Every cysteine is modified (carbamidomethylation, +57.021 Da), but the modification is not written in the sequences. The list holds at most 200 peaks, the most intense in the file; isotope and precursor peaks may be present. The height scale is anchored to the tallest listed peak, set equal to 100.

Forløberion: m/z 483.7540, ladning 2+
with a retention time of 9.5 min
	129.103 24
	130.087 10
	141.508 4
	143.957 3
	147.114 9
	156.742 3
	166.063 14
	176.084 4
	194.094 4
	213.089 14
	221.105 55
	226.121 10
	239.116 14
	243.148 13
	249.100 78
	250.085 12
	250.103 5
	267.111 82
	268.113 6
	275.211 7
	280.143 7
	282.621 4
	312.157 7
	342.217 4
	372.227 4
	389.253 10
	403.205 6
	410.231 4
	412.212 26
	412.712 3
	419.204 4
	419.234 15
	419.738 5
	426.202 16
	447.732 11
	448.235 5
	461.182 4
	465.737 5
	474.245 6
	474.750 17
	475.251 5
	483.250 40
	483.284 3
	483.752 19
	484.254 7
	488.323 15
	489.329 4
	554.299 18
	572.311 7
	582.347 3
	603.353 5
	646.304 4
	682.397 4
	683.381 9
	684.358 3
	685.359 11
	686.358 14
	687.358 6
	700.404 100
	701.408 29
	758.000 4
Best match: EHPDVNKK
Certainty: 0.99
Modified residues: none
Elemental formula: C41H67N13O14
Precursor mass error: +0.4 ppm
Intensity explained: 64%
Bond coverage: 7 of 7
Precursor neutral mass: 965.493 Da
Fragment matches:
y6	700.40
b2	267.11
b2-H2O	249.10
y6 iso1	701.41
y1-H2O	129.10
int(PDVNK)	554.30
prec-H2O²⁺	474.75
int(PDVN)	426.20
y7²⁺	419.23
y4	488.32
int(PD)	213.09
a2	239.12
int(NK)	243.15
y1-NH3	130.09
y3	389.25
y6-NH3	683.38
y1	147.11
y2	275.21
int(PDV)	312.16
b2 iso1	268.11
prec-H2O²⁺ iso1	475.25
y5	603.35
y7²⁺ iso1	419.74
b2-H2O iso1	250.10
y6-H2O	682.40
y4 iso1	489.33
y7-H2O²⁺	410.23
b4-H2O	461.18
y3-NH3	372.23
int(VNK)	342.22

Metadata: The digest was prepared with trypsin. Run on Orbitrap Exploris 480, fragmented with HCD.